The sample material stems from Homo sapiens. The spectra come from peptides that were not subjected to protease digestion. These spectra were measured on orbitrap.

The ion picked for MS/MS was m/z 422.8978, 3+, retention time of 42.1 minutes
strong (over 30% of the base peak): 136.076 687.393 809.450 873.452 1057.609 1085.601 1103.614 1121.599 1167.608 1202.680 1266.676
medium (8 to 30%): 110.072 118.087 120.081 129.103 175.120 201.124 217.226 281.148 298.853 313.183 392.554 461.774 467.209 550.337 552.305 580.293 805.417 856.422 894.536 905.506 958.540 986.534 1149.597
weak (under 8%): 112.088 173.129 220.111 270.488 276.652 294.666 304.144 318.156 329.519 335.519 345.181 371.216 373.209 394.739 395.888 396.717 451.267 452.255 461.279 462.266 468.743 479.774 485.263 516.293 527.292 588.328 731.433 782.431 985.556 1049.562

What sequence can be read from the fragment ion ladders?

The precursor ion at m/z 422.8978 carries charge 3+, so its neutral mass is 1265.672 Da.

The y ions, taken from the C-terminus, build up from water plus a proton (19.018):
y1 118.087: +99.069 = V
y2 281.148: +163.061 = Y
y4 550.337: +269.189 = a gap, perhaps L/I + R
y5 687.393: +137.056 = H
From the last y ion to the intact peptide (MH+): 579.29 = a stretch that the mass alone does not identify

Reading the b ions from the N-terminus, with a proton (1.007) as the start:
b2 304.144: +303.137 = a gap, perhaps M(+15.99) + R
b3 467.209: +163.065 = Y
b4 580.293: +113.084 = L/I
b6 873.452: +293.159 = a gap, perhaps H + R
b7 986.534: +113.082 = L/I
b8 1149.597: +163.063 = Y
From: last b ion; to: whole peptide (MH+ - H2O); difference: 99.07 = V

Joining the ladders at b 873.452 and y 550.337: 156.10 = R

So far the sequence reads <gap 303.137>YLHRLYV, with masses in place of the unread parts. I and L are not distinguished.

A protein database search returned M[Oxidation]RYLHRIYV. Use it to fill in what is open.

M[Oxidation]R weighs 303.137, for the gap of 303.137.
The peptide's calculated mass is 1265.670 Da.

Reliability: 99%
Marked peaks:
- 110.072: imm. H
- 112.088: imm. R-NH3
- 118.087: y(1)
- 136.076: imm. Y
- 281.148: y(2)
- 304.144: b(2)
- 467.209: b(3)
- 485.263: b(7)-NH3++
- 516.293: b(4)-CH4SO
- 550.337: y(4)
- 580.293: b(4)
- 687.393: y(5)
- 809.450: b(6)-CH4SO
- 856.422: b(6)-NH3
- 873.452: b(6)
- 958.540: a(7)
- 986.534: b(7)
- 1085.601: b(8)-CH4SO
- 1121.599: a(8)
- 1149.597: b(8)
- 1266.676: precursor